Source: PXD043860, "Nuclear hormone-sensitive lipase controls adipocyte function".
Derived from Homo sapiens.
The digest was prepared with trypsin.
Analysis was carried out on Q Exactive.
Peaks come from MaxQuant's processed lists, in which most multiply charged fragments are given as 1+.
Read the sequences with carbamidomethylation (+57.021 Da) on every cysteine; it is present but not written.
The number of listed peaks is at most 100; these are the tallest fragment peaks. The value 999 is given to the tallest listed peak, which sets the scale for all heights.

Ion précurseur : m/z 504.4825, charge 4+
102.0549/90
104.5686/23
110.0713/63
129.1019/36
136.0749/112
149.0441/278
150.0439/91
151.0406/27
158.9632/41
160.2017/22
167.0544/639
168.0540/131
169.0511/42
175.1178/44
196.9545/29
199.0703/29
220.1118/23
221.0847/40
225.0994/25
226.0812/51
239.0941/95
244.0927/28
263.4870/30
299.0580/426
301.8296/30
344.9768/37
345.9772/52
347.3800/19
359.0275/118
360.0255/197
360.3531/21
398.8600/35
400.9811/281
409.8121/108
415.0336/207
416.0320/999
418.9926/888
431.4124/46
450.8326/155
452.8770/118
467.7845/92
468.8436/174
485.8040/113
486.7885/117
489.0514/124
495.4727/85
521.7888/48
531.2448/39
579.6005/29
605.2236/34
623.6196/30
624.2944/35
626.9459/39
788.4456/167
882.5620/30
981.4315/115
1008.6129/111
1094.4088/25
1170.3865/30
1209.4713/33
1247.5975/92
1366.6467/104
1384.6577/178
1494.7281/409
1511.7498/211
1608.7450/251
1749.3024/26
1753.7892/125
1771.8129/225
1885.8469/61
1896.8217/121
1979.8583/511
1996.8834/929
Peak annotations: {"a1": 102.05, "immonium H": 110.07, "immonium Y": 136.07, "y1": 175.12, "b2-H2O": 226.08, "b2": 244.09, "y6+++": 263.49, "y7+++": 301.83, "b10-H2O++": 605.22, "y10++": 624.29, "y6": 788.45, "b9-H2O": 1094.41, "b10-H2O": 1209.47, "y10": 1247.60, "y11-H2O": 1366.65, "y11": 1384.66, "y13": 1608.75, "b14": 1753.79, "y14": 1771.81, "y15": 1885.85}
Sequence: ENYSHHTQDDRRDVSR
Assignment confidence: 99%
Other possibilities: none found
Modified residues: none
Theoretical neutral mass: 2013.9001 Da
Intensity explained: 17%
Backbone bonds with an ion: 9 of 15
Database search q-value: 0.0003
From protein: TATA-binding protein-associated factor 2N (TAF15, Q92804)
Observed mass: 2013.901 Da
Residues the ladder does not order: S4-H5, T7-D9, R11-V14